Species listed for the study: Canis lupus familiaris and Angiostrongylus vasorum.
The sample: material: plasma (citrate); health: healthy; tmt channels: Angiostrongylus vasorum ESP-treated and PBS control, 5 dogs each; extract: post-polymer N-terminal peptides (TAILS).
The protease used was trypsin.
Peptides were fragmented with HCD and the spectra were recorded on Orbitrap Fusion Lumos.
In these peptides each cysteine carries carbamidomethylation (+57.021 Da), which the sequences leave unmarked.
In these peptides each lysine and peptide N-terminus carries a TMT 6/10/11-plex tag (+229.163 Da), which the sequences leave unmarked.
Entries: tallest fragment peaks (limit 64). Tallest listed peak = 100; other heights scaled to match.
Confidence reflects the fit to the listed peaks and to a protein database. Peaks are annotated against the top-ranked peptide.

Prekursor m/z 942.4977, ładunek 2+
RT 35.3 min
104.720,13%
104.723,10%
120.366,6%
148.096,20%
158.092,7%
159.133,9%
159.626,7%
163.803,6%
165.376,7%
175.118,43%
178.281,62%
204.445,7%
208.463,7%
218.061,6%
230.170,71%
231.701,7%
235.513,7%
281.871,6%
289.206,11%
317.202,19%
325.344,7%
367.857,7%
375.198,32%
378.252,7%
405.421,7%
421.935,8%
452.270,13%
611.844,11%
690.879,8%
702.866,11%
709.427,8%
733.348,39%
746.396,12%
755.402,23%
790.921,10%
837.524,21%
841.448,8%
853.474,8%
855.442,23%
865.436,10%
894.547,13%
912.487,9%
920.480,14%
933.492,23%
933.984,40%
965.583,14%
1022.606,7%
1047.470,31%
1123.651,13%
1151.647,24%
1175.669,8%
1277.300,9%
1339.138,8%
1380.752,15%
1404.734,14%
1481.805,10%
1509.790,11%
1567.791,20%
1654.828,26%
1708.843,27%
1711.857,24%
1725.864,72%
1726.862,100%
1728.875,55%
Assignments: 175.118 [y1 +R], 375.198 [y3 +AE], 733.348 [y7], 1047.470 [y11], 1404.734 [y12 +K], 702.866 [y12(2+)], 1567.791 [y13 +Y], 317.202 [b1 +S], 837.524 [b3 +YK], 894.547 [b4 +G], 965.583 [b5 +A], 1022.606 [b6 +G], 1151.647 [b7 +E], 611.844 [b8(2+) +A], 1380.752 [b10 +GT], 690.879 [b10(2+)], 1509.790 [b11 +E], 755.402 [b11(2+)], 790.921 [b12(2+) +A], 855.442 [b13(2+) +E], 158.092 [y1-NH3], 746.396 [b11-H2O(2+)], 289.206 [a1], 452.270 [a2], 1123.651 [a7], 1481.805 [a11], 933.492 [p-H2O(2+)], 933.984 [p-NH3(2+)], 230.170 [whole tag]
Proposed sequence: SYKGAGEAGTEAER 0.99
Calculated mass: 1882.9790 Da | Matched intensity: 50% | Bonds covered: 12 of 13 | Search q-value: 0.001 | Residues the ladder does not order: G9-T10